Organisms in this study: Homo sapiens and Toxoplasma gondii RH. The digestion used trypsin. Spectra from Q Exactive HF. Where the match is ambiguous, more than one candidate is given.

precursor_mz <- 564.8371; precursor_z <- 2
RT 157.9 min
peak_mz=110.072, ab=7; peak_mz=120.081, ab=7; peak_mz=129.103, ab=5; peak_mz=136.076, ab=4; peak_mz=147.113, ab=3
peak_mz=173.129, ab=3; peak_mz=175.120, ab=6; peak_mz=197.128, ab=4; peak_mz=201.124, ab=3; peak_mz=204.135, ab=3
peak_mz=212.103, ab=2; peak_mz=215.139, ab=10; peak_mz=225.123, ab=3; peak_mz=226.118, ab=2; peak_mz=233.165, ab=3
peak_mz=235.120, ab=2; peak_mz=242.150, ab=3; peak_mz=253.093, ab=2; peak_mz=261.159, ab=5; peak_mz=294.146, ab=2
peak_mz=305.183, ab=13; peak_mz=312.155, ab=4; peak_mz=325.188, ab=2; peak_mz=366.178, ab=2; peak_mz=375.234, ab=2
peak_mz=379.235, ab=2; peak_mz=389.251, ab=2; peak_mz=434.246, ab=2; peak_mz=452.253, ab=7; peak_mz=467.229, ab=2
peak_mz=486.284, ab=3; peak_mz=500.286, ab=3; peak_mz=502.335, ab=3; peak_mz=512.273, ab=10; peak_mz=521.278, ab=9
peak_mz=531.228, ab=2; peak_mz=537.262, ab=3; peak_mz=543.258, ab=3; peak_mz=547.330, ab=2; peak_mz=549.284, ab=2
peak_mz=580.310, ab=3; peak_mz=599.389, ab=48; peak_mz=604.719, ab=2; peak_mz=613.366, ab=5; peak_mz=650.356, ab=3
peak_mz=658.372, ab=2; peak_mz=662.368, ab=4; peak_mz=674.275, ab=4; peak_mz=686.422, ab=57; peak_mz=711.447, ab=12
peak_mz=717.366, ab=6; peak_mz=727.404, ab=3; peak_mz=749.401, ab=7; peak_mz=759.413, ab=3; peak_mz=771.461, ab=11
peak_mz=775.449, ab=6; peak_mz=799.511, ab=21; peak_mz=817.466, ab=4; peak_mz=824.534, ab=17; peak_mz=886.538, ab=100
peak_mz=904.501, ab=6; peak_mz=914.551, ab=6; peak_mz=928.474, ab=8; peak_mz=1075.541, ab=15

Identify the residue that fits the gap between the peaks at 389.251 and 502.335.
The gap amounts to 113.084; the matching residue is leucine or isoleucine (L/I) at residue mass 113.084.

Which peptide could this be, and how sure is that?
ELSLSPLLTR - 0.99

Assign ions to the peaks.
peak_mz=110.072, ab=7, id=none; peak_mz=120.081, ab=7, id=none; peak_mz=129.103, ab=5, id=none; peak_mz=136.076, ab=4, id=none; peak_mz=147.113, ab=3, id=none
peak_mz=173.129, ab=3, id=int(LS-CO); peak_mz=175.120, ab=6, id=y1; peak_mz=197.128, ab=4, id=none; peak_mz=201.124, ab=3, id=int(LS); peak_mz=204.135, ab=3, id=none
peak_mz=212.103, ab=2, id=none; peak_mz=215.139, ab=10, id=a2; peak_mz=225.123, ab=3, id=b2-H2O; peak_mz=226.118, ab=2, id=none; peak_mz=233.165, ab=3, id=none
peak_mz=235.120, ab=2, id=none; peak_mz=242.150, ab=3, id=none; peak_mz=253.093, ab=2, id=none; peak_mz=261.159, ab=5, id=none; peak_mz=294.146, ab=2, id=none
peak_mz=305.183, ab=13, id=none; peak_mz=312.155, ab=4, id=b3-H2O; peak_mz=325.188, ab=2, id=none; peak_mz=366.178, ab=2, id=none; peak_mz=375.234, ab=2, id=none
peak_mz=379.235, ab=2, id=none; peak_mz=389.251, ab=2, id=y3; peak_mz=434.246, ab=2, id=none; peak_mz=452.253, ab=7, id=none; peak_mz=467.229, ab=2, id=none
peak_mz=486.284, ab=3, id=none; peak_mz=500.286, ab=3, id=none; peak_mz=502.335, ab=3, id=y4; peak_mz=512.273, ab=10, id=b5-H2O; peak_mz=521.278, ab=9, id=none
peak_mz=531.228, ab=2, id=none; peak_mz=537.262, ab=3, id=none; peak_mz=543.258, ab=3, id=none; peak_mz=547.330, ab=2, id=none; peak_mz=549.284, ab=2, id=none
peak_mz=580.310, ab=3, id=none; peak_mz=599.389, ab=48, id=y5; peak_mz=604.719, ab=2, id=none; peak_mz=613.366, ab=5, id=none; peak_mz=650.356, ab=3, id=none
peak_mz=658.372, ab=2, id=none; peak_mz=662.368, ab=4, id=none; peak_mz=674.275, ab=4, id=none; peak_mz=686.422, ab=57, id=y6; peak_mz=711.447, ab=12, id=none
peak_mz=717.366, ab=6, id=none; peak_mz=727.404, ab=3, id=none; peak_mz=749.401, ab=7, id=none; peak_mz=759.413, ab=3, id=none; peak_mz=771.461, ab=11, id=none
peak_mz=775.449, ab=6, id=none; peak_mz=799.511, ab=21, id=y7; peak_mz=817.466, ab=4, id=none; peak_mz=824.534, ab=17, id=none; peak_mz=886.538, ab=100, id=y8
peak_mz=904.501, ab=6, id=none; peak_mz=914.551, ab=6, id=none; peak_mz=928.474, ab=8, id=none; peak_mz=1075.541, ab=15, id=none

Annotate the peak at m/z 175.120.
The peak at m/z 175.120 is assigned to y1, which represents the last residue (R), charge 1+.

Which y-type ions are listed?
y1, y3, y4, y5, y6, y7 and y8.

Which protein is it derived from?
Uncharacterized protein (BN1205_075480, V4ZEE5, Toxoplasma gondii), residues 2828 to 2837.

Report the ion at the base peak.
The ion y8 accounts for m/z 886.538: the last 8 residues (SLSPLLTR), charge 1+.